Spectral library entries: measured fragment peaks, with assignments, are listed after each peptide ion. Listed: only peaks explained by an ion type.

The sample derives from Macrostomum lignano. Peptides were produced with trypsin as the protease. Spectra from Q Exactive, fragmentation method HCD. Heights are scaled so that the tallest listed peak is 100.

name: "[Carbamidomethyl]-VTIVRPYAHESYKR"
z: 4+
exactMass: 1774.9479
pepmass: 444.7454
peak_list:
  - [102.055, 13, "E immonium"]
  - [110.072, 57, "H immonium"]
  - [129.102, 100, "a1"]
  - [136.076, 8, "Y immonium"]
  - [158.092, 3, "y1-NH3"]
  - [175.119, 30, "y1"]
  - [187.144, 26, "TI-CO internal"]
  - [197.128, 3, "TI-H2O internal"]
  - [215.139, 5, "TI internal"]
  - [230.149, 3, "a2"]
  - [258.144, 3, "b2"]
  - [303.214, 3, "y2"]
  - [332.674, 3, "y5-H2O++"]
  - [410.208, 10, "y6++"]
  - [466.277, 4, "y3"]
  - [469.249, 4, "y11+++"]
  - [506.944, 12, "y12+++"]
  - [540.626, 10, "y13+++"]
  - [553.309, 18, "y4"]
  - [575.785, 4, "y9++"]
  - [664.342, 3, "y5-H2O"]
  - [682.351, 20, "y5"]
  - [703.369, 11, "y11++"]
  - [819.409, 4, "y6"]
Confidence: 0.85

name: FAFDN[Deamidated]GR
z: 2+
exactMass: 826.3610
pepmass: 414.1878
peak_list:
  - [112.087, 1, "R-NH3 immonium"]
  - [120.081, 100, "F immonium"]
  - [158.092, 3, "y1-NH3"]
  - [175.119, 7, "y1"]
  - [191.118, 23, "a2"]
  - [215.114, 2, "y2-NH3"]
  - [219.113, 7, "b2"]
  - [232.140, 22, "y2"]
  - [330.141, 2, "y3-NH3"]
  - [347.167, 13, "y3"]
  - [462.194, 7, "y4"]
  - [609.262, 16, "y5"]
  - [680.299, 9, "y6"]
Confidence: 0.99

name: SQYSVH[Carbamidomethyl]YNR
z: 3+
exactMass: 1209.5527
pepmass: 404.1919
peak_list:
  - [101.071, 15, "Q immonium"]
  - [110.072, 22, "H immonium"]
  - [112.087, 16, "R-NH3 immonium"]
  - [136.076, 95, "Y immonium"]
  - [158.092, 16, "y1-NH3"]
  - [175.119, 89, "y1"]
  - [199.071, 11, "b2-NH3"]
  - [216.098, 34, "b2"]
  - [289.161, 15, "y2"]
  - [323.656, 100, "y4++"]
  - [373.190, 30, "y5++"]
  - [416.706, 47, "y6++"]
  - [452.225, 62, "y3"]
  - [498.236, 28, "y7++"]
  - [553.754, 24, "y8-NH3++"]
  - [646.305, 50, "y4"]
  - [745.374, 12, "y5"]
  - [832.405, 16, "y6"]
Confidence: 0.90

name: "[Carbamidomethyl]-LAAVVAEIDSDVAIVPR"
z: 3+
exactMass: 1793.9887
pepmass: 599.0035
peak_list:
  - [102.055, 18, "E immonium"]
  - [143.118, 68, "a1"]
  - [171.113, 14, "b1"]
  - [175.119, 28, "y1"]
  - [185.128, 11, "AI internal"]
  - [201.087, 11, "AE internal"]
  - [214.155, 35, "a2"]
  - [229.118, 27, "ID internal"]
  - [242.150, 47, "b2"]
  - [255.145, 29, "y2-NH3"]
  - [272.171, 44, "y2"]
  - [284.196, 19, "VAI internal"]
  - [302.134, 9, "SDV internal"]
  - [313.187, 76, "b3"]
  - [318.093, 13, "DSD internal"]
  - [371.240, 34, "y3"]
  - [384.261, 12, "a4"]
  - [412.255, 83, "b4"]
  - [484.324, 62, "y4"]
  - [511.323, 42, "b5"]
  - [555.361, 100, "y5"]
  - [582.360, 25, "b6"]
  - [654.428, 33, "y6"]
  - [711.403, 30, "b7"]
  - [769.452, 13, "y7"]
  - [856.485, 22, "y8"]
  - [971.512, 29, "y9"]
Confidence: 0.90